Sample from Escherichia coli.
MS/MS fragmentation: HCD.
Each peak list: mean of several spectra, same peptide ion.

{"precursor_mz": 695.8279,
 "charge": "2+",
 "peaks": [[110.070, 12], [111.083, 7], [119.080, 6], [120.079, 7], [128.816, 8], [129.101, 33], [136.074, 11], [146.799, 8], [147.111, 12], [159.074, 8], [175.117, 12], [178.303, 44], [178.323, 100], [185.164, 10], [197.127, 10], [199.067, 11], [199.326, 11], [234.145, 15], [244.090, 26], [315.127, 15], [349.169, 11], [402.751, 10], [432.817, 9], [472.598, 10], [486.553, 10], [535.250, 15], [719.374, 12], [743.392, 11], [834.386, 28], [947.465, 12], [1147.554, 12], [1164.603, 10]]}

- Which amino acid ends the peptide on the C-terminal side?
  Lysine, K.

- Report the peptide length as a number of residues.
  A total of 12 residues.

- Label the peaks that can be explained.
  129.101 -> y1-18, 147.111 -> y1, 234.145 -> y2, 244.090 -> b2, 315.127 -> b3, 349.169 -> y3, 535.250 -> y4, 719.374 -> y6, 834.386 -> y7, 947.465 -> y8, 1147.554 -> y10

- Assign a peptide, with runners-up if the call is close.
  NEAELN(+0.98)ALWDSK
Probability: 99%

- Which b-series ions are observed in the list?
  b2 and b3.

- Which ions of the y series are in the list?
  y1, y2, y3, y4, y6, y7, y8 and y10.

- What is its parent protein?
  Tail-specific protease (prc, P23865), residues 158 to 169.